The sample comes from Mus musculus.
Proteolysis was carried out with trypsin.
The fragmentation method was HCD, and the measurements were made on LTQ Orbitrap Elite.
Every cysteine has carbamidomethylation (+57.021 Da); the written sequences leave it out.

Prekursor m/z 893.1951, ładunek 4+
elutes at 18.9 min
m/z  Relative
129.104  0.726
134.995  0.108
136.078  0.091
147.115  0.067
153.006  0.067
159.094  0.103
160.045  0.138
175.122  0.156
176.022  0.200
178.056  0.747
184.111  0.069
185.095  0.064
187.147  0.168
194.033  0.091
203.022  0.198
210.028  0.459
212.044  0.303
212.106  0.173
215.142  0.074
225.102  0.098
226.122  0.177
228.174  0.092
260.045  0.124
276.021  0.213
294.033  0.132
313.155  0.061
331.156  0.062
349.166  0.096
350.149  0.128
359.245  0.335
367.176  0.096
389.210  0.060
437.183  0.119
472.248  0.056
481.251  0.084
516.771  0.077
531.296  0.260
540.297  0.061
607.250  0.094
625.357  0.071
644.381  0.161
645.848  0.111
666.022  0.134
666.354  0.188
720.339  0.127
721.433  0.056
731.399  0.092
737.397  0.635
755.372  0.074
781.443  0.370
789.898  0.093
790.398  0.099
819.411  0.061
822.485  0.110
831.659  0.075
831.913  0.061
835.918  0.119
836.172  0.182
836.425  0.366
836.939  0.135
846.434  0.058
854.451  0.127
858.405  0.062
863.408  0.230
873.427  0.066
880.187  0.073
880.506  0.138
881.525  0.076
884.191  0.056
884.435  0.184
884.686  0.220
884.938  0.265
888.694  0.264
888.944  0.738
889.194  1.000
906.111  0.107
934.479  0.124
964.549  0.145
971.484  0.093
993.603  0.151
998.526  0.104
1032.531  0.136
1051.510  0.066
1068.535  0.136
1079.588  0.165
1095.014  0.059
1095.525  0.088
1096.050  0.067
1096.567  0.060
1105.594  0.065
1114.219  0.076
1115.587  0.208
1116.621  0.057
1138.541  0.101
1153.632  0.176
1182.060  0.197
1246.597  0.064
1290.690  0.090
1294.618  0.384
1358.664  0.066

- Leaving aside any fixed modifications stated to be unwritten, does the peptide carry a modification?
  No modifications to list.

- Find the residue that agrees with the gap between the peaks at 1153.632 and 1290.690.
  Between the peaks lies a gap of 137.058, matching histidine (H), for which the residue mass is 137.059.

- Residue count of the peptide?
  Residue count: 31.

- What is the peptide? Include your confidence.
  QTHSSTIVKPQSSSCSYICQHCLVHLGDIAR - fairly confident

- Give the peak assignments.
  [(175.122, "y1"), (359.245, "y3"), (531.296, "y5"), (644.381, "y6"), (781.443, "y7"), (880.506, "y8"), (993.603, "y9"), (1153.632, "y10"), (1290.690, "y11"), (645.848, "y11^2"), (789.898, "y13^2"), (846.434, "y14^2"), (971.484, "y16^2"), (1051.510, "y17^2"), (1095.014, "y18^2"), (1138.541, "y19^2"), (1182.060, "y20^2"), (1294.618, "y22^2"), (863.408, "y22^3"), (1358.664, "y23^2"), (906.111, "y23^3"), (1068.535, "y28^3"), (1114.219, "y29^3"), (835.918, "y29^4"), (367.176, "b3"), (755.372, "b7"), (854.451, "b8"), (1079.588, "b10"), (540.297, "b10^2"), (858.405, "b16^2"), (212.106, "b2-18"), (349.166, "b3-18"), (350.149, "b3-17"), (437.183, "b4-17"), (836.425, "b8-18"), (964.549, "b9-18"), (888.694, "prec-18^4"), (888.944, "prec-17^4"), (313.155, "int. PQS"), (389.210, "int. SSTI"), (136.078, "Imm-Y"), (790.398, "y13^2 isotope"), (836.172, "y29^4 isotope"), (889.194, "prec-17^4 isotope"), (1095.525, "y18^2 isotope")]